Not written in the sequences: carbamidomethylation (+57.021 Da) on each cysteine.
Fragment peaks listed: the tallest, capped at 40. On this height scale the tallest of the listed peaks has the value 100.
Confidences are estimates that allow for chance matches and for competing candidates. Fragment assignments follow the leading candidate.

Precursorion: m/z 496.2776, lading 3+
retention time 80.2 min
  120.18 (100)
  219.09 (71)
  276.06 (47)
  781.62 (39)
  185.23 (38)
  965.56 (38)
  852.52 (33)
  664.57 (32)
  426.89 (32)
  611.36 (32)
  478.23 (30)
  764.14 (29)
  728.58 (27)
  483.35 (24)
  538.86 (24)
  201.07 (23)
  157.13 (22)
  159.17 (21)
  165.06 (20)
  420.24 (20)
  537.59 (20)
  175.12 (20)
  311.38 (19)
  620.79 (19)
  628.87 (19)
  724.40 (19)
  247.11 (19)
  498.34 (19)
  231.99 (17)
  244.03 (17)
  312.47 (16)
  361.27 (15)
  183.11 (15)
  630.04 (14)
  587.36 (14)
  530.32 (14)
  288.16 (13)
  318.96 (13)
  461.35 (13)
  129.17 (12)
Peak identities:
120.18 → F immonium
219.09 → a2
781.62 → y7
965.56 → y9
852.52 → y8
426.89 → y8 2+
611.36 → y5
483.35 → y9 2+
157.13 → y1-H2O
175.12 → y1
620.79 → y11 2+
724.40 → y6
247.11 → b2
498.34 → y4
361.27 → y3
Possible identities:
1) FVFQLAGLLHEGR - near certain
Mods: none
Calculated mass: 1485.8092 Da
Error: +1.2 ppm
Bond coverage: 9 of 12
Precursor neutral mass: 1485.811 Da
Order not shown by the fragments: F1-V2, F3-Q4, E11-G12

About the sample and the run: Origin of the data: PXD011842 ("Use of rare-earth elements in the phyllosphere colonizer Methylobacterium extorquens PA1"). Sampled organism(s): Methylorubrum extorquens PA1. Experimental condition: strain: PA1; material: bacterial cells. The proteins were cleaved with trypsin. Tandem mass spectra were obtained on Orbitrap Fusion by means of HCD fragmentation. Expect fragment mass errors of up to 0.5 m/z.